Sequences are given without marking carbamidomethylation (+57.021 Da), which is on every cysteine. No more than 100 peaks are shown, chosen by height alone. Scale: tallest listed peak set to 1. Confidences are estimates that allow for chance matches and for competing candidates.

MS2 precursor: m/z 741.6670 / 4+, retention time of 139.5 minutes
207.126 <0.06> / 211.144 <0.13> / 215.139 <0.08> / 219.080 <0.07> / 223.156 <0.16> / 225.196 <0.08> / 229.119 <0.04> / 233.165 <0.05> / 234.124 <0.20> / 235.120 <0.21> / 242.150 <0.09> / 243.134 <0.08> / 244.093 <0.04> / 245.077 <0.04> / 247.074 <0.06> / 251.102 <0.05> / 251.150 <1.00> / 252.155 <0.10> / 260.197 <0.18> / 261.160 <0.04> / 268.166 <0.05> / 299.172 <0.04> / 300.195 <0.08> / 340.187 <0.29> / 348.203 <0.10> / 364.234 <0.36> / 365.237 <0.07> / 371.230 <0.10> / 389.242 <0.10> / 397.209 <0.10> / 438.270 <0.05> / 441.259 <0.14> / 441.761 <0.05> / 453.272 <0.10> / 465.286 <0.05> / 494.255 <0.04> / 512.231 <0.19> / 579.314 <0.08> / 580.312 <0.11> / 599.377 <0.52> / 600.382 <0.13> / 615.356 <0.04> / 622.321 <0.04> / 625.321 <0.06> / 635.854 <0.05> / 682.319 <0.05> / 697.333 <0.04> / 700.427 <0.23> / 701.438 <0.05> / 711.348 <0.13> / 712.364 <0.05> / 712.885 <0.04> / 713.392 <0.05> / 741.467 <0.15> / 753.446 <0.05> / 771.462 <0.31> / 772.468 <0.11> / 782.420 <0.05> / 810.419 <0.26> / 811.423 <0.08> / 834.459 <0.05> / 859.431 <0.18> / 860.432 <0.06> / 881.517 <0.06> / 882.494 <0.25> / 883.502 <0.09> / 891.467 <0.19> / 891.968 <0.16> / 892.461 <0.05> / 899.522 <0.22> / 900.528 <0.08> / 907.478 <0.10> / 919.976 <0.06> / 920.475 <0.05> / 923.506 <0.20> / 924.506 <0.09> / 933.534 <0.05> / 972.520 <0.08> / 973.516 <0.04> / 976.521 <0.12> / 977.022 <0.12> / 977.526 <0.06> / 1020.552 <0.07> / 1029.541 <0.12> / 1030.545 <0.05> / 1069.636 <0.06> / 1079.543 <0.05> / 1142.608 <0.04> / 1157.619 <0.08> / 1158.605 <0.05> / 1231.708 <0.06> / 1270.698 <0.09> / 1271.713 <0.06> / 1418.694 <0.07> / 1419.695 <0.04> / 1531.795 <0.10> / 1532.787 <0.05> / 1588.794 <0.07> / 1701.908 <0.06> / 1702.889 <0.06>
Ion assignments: b2 = 251.150, y5 = 599.377, b3 = 364.234, y7 = 771.462, internal-PLE = 340.187, b7 = 810.419, y8-NH3 = 882.494, y6 = 700.427, y8 = 899.522, internal-PH = 235.120, b8 = 923.506, b16^2+ = 891.467, y2 = 260.197, b16^2+ isotope = 891.968, a2 = 223.156, y8-H2O^2+ = 441.259, internal-LP = 211.144, y5 isotope = 600.382, b6 = 711.348, b18^2+ isotope = 977.022, b18^2+ = 976.521, y7 isotope = 772.468, b5 = 580.312, internal-PLEL = 453.272, b2 isotope = 252.155, y3-H2O = 371.230, internal-LPH = 348.203, y3 = 389.242, internal-PGLE = 397.209, b11 = 1270.698, b8 isotope = 924.506, internal-IQ = 242.150, y8-NH3 isotope = 883.502, y5^2+ = 300.195, b10^2+ = 579.314, internal-IT = 215.139, b7 isotope = 811.423, internal-LE = 243.134, b10 = 1157.619, y8 isotope = 900.528, b3 isotope = 365.237, b9 = 1020.552, internal-DM-CO = 219.080, internal-PGLEDL = 625.321, y10 = 1069.636, internal-DM = 247.074, y8-H2O = 881.517, internal-PH-CO = 207.126, b11 isotope = 1271.713, b18^2+ 2nd isotope = 977.526, y7-H2O = 753.446, internal-LPG = 268.166, y8-H2O^2+ isotope = 441.761, b11^2+ = 635.854, b4 = 465.286, y26^4+ = 713.392, a7 = 782.420, b13^2+ = 712.885, internal-DL = 229.119, internal-GIQ = 299.172, internal-ED = 245.077
Peptide: LHITDMVLPHLPGLEDLGIQATPLELK (confident, 99%)
Chemical formula: C135H223N33O39S
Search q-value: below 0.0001
Protein match: NADH dehydrogenase [ubiquinone] 1 alpha subcomplex subunit 9, mitochondrial (NDUFA9, A0ABI7ZGA4)
Species: Felis catus
Measured neutral mass: 2962.639 Da

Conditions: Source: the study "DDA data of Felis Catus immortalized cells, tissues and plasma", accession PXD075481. Species of origin: Felis catus. Sample details: material: brain tissue; health: healthy. Digestion protease: trypsin. These are HCD spectra acquired on Q Exactive HF.